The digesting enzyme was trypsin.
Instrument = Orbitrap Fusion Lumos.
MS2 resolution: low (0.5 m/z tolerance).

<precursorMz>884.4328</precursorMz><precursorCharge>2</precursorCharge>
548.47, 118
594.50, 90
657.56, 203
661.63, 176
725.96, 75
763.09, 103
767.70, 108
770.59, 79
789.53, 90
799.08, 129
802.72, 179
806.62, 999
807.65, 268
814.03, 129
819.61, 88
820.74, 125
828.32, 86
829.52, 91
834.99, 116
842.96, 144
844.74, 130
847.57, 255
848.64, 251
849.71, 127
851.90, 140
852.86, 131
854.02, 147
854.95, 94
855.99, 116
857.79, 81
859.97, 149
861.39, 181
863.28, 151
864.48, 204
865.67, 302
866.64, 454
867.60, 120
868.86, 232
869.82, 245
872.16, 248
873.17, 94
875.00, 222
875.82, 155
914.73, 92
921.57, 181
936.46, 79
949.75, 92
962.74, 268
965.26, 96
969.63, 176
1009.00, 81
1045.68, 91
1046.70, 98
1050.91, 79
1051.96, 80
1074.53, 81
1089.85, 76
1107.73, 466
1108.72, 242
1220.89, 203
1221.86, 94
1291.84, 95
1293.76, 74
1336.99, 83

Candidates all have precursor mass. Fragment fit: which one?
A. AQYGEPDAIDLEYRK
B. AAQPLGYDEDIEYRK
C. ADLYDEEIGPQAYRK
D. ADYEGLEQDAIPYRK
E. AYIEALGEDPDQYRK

AYIEALGEDPDQYRK, choice E. Matched b and y ions stand at 2 for A, 1 for B, 3 for C, 1 for D and 13 for E.

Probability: 99%
Marked peaks: 548.47: b5 | 594.50: y4 | 661.63: b6 | 767.70: y13++ | 806.62: y6 | 807.65: y6 iso1 | 829.52: b8-H2O | 847.57: b8 | 921.57: y7 | 962.74: b9 | 1050.91: y8 | 1089.85: y9-H2O | 1107.73: y9 | 1108.72: y9 iso1 | 1220.89: y10 | 1221.86: y10 iso1 | 1291.84: y11